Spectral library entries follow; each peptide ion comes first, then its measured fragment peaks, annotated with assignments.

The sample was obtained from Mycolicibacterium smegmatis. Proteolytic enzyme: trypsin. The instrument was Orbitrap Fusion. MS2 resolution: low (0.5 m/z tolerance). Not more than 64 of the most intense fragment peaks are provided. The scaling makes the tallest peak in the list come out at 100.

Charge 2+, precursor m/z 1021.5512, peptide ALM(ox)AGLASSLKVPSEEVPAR
-----
1) 129.15 [16]
2) 147.09 [10]
3) 175.16 [28] "y1"
4) 185.15 [20] "b2"
5) 199.22 [11]
6) 200.19 [10]
7) 227.15 [9]
8) 228.16 [9] "y2-H2O"
9) 300.18 [8]
10) 326.27 [8]
11) 332.17 [12] "b3"
12) 342.17 [15]
13) 343.26 [20] "y3"
14) 360.20 [9]
15) 396.19 [13]
16) 399.23 [9]
17) 425.25 [27] "y4-NH3"
18) 442.22 [13] "b5-H2O or y4"
19) 443.20 [24]
20) 444.22 [10]
21) 454.30 [8]
22) 460.21 [15] "b5"
23) 509.34 [9]
24) 513.00 [8]
25) 531.15 [9]
26) 545.28 [9] "a6"
27) 573.39 [11] "b6"
28) 599.31 [9]
29) 642.36 [9]
30) 644.36 [9] "b7"
31) 700.41 [9] "y6"
32) 706.26 [9]
33) 734.56 [8]
34) 790.54 [8]
35) 791.58 [12]
36) 797.16 [15]
37) 809.46 [9]
38) 820.65 [26] "y16++"
39) 830.93 [9]
40) 884.53 [86] "y8"
41) 885.48 [22] "y8 M+1"
42) 897.71 [12]
43) 922.65 [11]
44) 929.81 [8] "y18++"
45) 964.43 [10]
46) 978.98 [8]
47) 980.62 [13]
48) 983.53 [22] "y9"
49) 989.77 [100]
50) 1012.76 [11] "p-H2O++"
51) 1046.56 [13]
52) 1052.27 [11]
53) 1094.71 [14]
54) 1111.60 [20] "y10"
55) 1158.70 [11] "b12"
56) 1165.35 [9]
57) 1213.84 [46]
58) 1224.68 [17] "y11"
59) 1245.87 [15]
60) 1260.18 [10]
61) 1311.77 [13] "y12"
62) 1354.76 [12]
63) 1355.75 [14]
64) 1398.87 [12] "y13"
-----
Assignment confidence: secure, 99%

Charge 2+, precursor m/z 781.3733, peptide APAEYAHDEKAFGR
-----
1) 129.05 [25]
2) 136.09 [14] "immonium Y"
3) 141.10 [58] "a2"
4) 151.11 [11] "b2-H2O"
5) 169.09 [57] "b2"
6) 173.09 [24]
7) 175.03 [36] "y1"
8) 240.07 [22] "b3"
9) 246.20 [11]
10) 298.12 [36]
11) 341.17 [13] "a4"
12) 351.13 [12] "b4-H2O"
13) 364.17 [13]
14) 369.30 [40] "b4"
15) 379.22 [14] "y3"
16) 417.17 [14]
17) 419.56 [16]
18) 433.21 [11] "y4-NH3"
19) 435.16 [12]
20) 450.35 [26] "y4"
21) 461.29 [25]
22) 480.30 [24] "y8++"
23) 487.12 [19]
24) 502.36 [23]
25) 504.23 [21] "a5"
26) 515.74 [24] "y9++"
27) 519.17 [13]
28) 532.37 [31] "b5"
29) 558.23 [28]
30) 575.17 [20]
31) 577.30 [21]
32) 578.41 [31] "y5"
33) 585.63 [17]
34) 597.56 [42] "y10++"
35) 627.11 [46]
36) 652.76 [28]
37) 659.89 [42]
38) 669.17 [34]
39) 671.07 [66]
40) 672.48 [50]
41) 691.29 [47]
42) 707.45 [46] "y6"
43) 717.40 [59]
44) 737.05 [31]
45) 746.04 [86] "y13++"
46) 759.95 [23]
47) 763.10 [38]
48) 763.87 [23]
49) 772.66 [64] "p-H2O++"
50) 822.51 [63] "y7"
51) 837.44 [19] "b8-H2O"
52) 838.40 [11] "b8-H2O M+1"
53) 855.41 [27] "b8"
54) 959.48 [100] "y8"
55) 960.56 [15] "y8 M+1"
56) 1030.52 [80] "y9"
57) 1031.52 [26] "y9 M+1"
58) 1112.60 [11] "b10"
59) 1189.75 [12]
60) 1193.62 [65] "y10"
61) 1194.61 [23] "y10 M+1"
62) 1233.59 [15]
63) 1322.70 [21] "y11"
64) 1393.74 [22] "y12"
-----
Assignment confidence: secure, 99%

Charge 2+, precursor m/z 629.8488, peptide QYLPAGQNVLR
-----
1) 129.12 [44]
2) 130.10 [21]
3) 136.10 [25] "immonium Y"
4) 143.20 [15]
5) 157.09 [16] "y1-H2O"
6) 158.11 [12]
7) 158.89 [22]
8) 169.14 [15]
9) 173.13 [53]
10) 174.20 [12]
11) 175.16 [76] "y1"
12) 183.16 [20]
13) 185.15 [33]
14) 187.17 [28]
15) 193.15 [13]
16) 201.13 [30]
17) 211.24 [13]
18) 213.13 [24]
19) 215.12 [23]
20) 219.16 [17]
21) 226.19 [12]
22) 229.05 [17]
23) 231.17 [17]
24) 246.16 [26]
25) 247.17 [20]
26) 264.17 [30] "a2"
27) 290.08 [17]
28) 292.16 [25] "b2"
29) 300.12 [16]
30) 303.17 [18]
31) 345.27 [34]
32) 346.21 [26]
33) 354.14 [17]
34) 358.23 [14]
35) 360.17 [14]
36) 367.29 [13]
37) 387.15 [16] "y3 or b3-H2O"
38) 405.17 [13] "b3"
39) 427.76 [30] "y8++"
40) 438.22 [13]
41) 474.07 [15]
42) 484.27 [14]
43) 500.30 [27]
44) 573.32 [21] "b5"
45) 580.32 [15]
46) 613.40 [13] "b6-NH3"
47) 620.64 [33] "p-H2O++"
48) 621.68 [22]
49) 657.71 [16]
50) 686.42 [27] "y6"
51) 712.49 [13]
52) 727.44 [26]
53) 728.32 [16]
54) 757.44 [17] "y7"
55) 803.41 [16]
56) 854.53 [100] "y8"
57) 855.43 [43] "y8 M+1"
58) 890.38 [12]
59) 891.45 [22]
60) 913.50 [24]
61) 914.58 [13]
62) 917.48 [13]
63) 967.69 [12] "y9"
64) 969.60 [16]
-----
Assignment confidence: secure, 99%

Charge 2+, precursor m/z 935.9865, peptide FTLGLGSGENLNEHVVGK
-----
1) 120.27 [66]
2) 129.06 [94]
3) 143.08 [30]
4) 147.11 [30] "y1"
5) 171.05 [33]
6) 175.11 [74]
7) 176.18 [27]
8) 185.06 [29]
9) 186.14 [51] "y2-H2O"
10) 187.13 [37]
11) 188.00 [34]
12) 204.21 [62] "y2"
13) 215.26 [39]
14) 221.09 [79] "a2"
15) 231.13 [100] "b2-H2O"
16) 232.16 [42]
17) 233.09 [28]
18) 249.16 [69] "b2"
19) 272.11 [37]
20) 284.19 [32]
21) 289.15 [36]
22) 300.20 [34]
23) 303.18 [82] "y3"
24) 318.26 [34]
25) 339.16 [34]
26) 344.18 [47] "b3-H2O"
27) 357.25 [45]
28) 377.12 [35]
29) 385.27 [43]
30) 391.29 [37] "a4"
31) 401.08 [47]
32) 402.21 [59] "y4"
33) 419.24 [83] "b4"
34) 487.19 [32]
35) 501.10 [31]
36) 504.23 [41]
37) 537.44 [33]
38) 539.35 [88] "y5"
39) 574.24 [28]
40) 603.54 [33]
41) 670.38 [37] "y13++"
42) 671.14 [32]
43) 715.36 [60] "b8-H2O"
44) 747.36 [30]
45) 860.63 [29]
46) 874.42 [37]
47) 910.37 [33]
48) 920.74 [27]
49) 938.33 [41]
50) 946.61 [28]
51) 953.46 [29]
52) 955.70 [33]
53) 980.75 [28]
54) 992.24 [29]
55) 1009.63 [28] "y9"
56) 1037.36 [32]
57) 1087.47 [28]
58) 1136.55 [37]
59) 1195.62 [32] "y11"
60) 1196.60 [44]
61) 1283.80 [47]
62) 1339.71 [89] "y13"
63) 1340.73 [61] "y13 M+1"
64) 1342.94 [28]
-----
Assignment confidence: secure, 99%